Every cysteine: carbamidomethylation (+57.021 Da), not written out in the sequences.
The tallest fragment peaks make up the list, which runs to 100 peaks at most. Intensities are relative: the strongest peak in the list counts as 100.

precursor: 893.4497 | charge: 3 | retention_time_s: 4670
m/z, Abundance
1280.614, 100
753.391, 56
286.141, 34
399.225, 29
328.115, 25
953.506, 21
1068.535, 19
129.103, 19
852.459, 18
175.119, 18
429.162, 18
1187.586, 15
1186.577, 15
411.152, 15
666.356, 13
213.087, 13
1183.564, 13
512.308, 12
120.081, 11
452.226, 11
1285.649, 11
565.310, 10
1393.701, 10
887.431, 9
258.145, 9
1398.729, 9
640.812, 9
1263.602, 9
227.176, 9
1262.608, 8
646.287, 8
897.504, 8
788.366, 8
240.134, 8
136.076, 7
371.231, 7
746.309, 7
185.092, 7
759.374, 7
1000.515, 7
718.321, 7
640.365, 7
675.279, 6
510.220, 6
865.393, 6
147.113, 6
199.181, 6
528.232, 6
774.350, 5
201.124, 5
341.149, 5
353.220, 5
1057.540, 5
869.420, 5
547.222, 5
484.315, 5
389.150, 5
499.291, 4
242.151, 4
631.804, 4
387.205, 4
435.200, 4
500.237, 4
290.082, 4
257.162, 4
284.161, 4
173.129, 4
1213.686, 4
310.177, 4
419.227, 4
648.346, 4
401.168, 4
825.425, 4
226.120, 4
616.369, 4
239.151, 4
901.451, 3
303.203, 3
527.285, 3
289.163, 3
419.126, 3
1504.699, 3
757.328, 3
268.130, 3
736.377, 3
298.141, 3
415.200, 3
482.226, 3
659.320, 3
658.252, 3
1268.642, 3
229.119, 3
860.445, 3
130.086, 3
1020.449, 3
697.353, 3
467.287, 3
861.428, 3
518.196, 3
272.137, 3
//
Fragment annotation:
136.076 → imm. Y
173.129 → int. TV-CO
175.119 → y1
185.092 → int. PD-CO
199.181 → int. LL-CO
201.124 → int. TV
213.087 → int. PD
227.176 → int. LL
229.119 → int. DL
242.151 → int. LQ
257.162 → int. QK
258.145 → a3
268.130 → b3-H2O
272.137 → y2-NH3
286.141 → b3
289.163 → y2
290.082 → int. EC
328.115 → int. PDD
371.231 → a4
389.150 → int. CEV
399.225 → b4
419.126 → int. ECE
429.162 → int. PDDT
435.200 → y3-NH3
452.226 → y3
484.315 → a5
499.291 → int. LQKE
512.308 → b5
518.196 → int. ECEV
528.232 → int. PDDTV
547.222 → int. KECE
565.310 → y4
631.804 → y11-H2O^2
640.365 → b6
640.812 → y11^2
648.346 → y5-H2O
666.356 → y5
697.353 → y12^2
753.391 → y6
852.459 → y7
897.504 → b8
953.506 → y8
1057.540 → b9
1068.535 → y9
1183.564 → y10
1186.577 → b10
1187.586 → b10 M+1
1262.608 → y11-H2O
1263.602 → y11-H2O M+1
1280.614 → y11
1285.649 → b11
1393.701 → y12
1398.729 → b12
Assignment: GDLLLQKECEVLPDDTVSTLYNR
Certainty: 99%
Calculated mass: 2677.3269 Da
Precursor error: +0.1 ppm
Protein match: Cytosolic 10-formyltetrahydrofolate dehydrogenase (ALDH1L1, O75891)
Location: 144-166
Precursor neutral mass: 2677.327 Da

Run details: The sample comes from Homo sapiens. Experimental condition: clinical group: histologically normal; time: fetal; material: liver; extract: basic reversed-phase peptide fractionation; method: basic reversed-phase fractionation, LTQ Orbitrap Elite; fraction: 04. Ions fragmented via HCD.